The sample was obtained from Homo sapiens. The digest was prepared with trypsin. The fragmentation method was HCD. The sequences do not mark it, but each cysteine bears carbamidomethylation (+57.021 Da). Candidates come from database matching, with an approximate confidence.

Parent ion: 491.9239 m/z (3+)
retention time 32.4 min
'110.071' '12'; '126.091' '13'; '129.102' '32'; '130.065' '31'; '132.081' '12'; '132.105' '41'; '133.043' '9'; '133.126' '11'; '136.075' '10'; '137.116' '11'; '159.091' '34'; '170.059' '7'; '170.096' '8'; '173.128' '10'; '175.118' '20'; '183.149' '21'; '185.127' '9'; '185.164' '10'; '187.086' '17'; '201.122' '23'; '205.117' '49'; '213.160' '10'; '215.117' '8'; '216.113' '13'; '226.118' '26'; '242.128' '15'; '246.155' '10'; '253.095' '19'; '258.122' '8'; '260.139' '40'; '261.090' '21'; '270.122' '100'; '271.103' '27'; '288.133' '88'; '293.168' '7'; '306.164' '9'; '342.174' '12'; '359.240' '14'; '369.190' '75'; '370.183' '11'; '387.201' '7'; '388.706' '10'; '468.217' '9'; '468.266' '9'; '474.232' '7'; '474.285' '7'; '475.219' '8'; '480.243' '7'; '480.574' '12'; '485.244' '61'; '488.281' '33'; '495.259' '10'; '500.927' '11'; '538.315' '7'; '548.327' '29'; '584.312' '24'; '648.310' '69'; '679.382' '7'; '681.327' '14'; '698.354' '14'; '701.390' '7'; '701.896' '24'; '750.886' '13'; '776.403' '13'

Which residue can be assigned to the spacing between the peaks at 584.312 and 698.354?
Gap 114.042: asparagine (N), residue mass 114.043.

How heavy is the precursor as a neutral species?
1472.750 Da, the result of (m/z minus 1.00728) times 3.

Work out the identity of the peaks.
175.118	y1
246.155	y2
359.240	y3
488.281	y4
648.310	y5
776.403	y6
388.706	y6++
495.259	y8++
485.244	b4
584.312	b5
698.354	b6
468.217	b4-NH3
681.327	b6-NH3
133.043	Imm-C(cam)

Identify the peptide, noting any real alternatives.
[+43.0058]-RGLDVNKCEIAR
Reliability: near certain